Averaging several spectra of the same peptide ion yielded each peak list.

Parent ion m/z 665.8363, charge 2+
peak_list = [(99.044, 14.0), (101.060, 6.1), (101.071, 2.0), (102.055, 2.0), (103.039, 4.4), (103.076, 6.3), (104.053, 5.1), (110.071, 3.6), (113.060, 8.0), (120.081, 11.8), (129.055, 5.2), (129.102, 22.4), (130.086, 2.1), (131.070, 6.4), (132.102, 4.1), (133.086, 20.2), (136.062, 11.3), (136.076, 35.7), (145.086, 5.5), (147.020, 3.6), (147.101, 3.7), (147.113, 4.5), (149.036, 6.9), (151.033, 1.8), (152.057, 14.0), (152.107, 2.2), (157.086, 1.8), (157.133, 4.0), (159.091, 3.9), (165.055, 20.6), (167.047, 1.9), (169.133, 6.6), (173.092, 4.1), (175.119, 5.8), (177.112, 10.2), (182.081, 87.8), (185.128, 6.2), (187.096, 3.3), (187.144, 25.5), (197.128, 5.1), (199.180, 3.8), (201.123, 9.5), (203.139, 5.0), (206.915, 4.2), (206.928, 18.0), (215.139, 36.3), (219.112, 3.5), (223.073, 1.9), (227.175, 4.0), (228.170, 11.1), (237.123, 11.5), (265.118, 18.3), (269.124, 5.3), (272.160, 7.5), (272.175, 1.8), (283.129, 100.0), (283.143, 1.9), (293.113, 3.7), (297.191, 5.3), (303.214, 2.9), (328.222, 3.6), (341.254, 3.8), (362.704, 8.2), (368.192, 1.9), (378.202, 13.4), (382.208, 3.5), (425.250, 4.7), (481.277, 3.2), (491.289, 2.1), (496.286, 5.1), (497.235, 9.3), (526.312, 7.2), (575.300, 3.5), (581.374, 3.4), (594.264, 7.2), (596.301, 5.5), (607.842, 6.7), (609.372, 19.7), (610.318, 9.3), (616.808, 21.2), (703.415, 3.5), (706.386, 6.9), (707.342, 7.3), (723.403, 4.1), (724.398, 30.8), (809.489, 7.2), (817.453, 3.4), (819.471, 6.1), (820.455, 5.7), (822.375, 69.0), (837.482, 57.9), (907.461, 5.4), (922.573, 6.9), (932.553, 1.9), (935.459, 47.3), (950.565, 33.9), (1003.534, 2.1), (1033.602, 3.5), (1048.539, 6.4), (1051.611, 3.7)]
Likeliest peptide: KVS(ph)QALDILTY
How sure: confident
Modified residues: phosphorylation on S3
Monoisotopic mass: 1329.6581 Da
Protein's organism: Escherichia coli
Assigned peaks:
ion	m/z
immonium Q	101.071
immonium Y	136.076
internal AL-CO	157.133
y1	182.081
internal AL	185.128
internal LT-CO	187.144
internal LT-H2O	197.128
internal IL-CO	199.180
internal LT	215.139
internal IL	227.175
b2	228.170
y2-H2O	265.118
y2	283.129
b3-H3PO4	297.191
internal ILT	328.222
b7-H3PO4 2+	362.704
y3-H2O	378.202
b4-H3PO4	425.250
y4-H2O	491.289
b5-H3PO4	496.286
b10-H3PO4 2+	526.312
b10 2+	575.300
b5	594.264
b6-H3PO4	609.372
b6	707.342
b7-H3PO4	724.398
b7	822.375
b8-H3PO4	837.482
a8	907.461
b8	935.459
b9-H3PO4	950.565
b9	1048.539
b10-H3PO4	1051.611

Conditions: Organism: Escherichia coli. Fragmentation = HCD.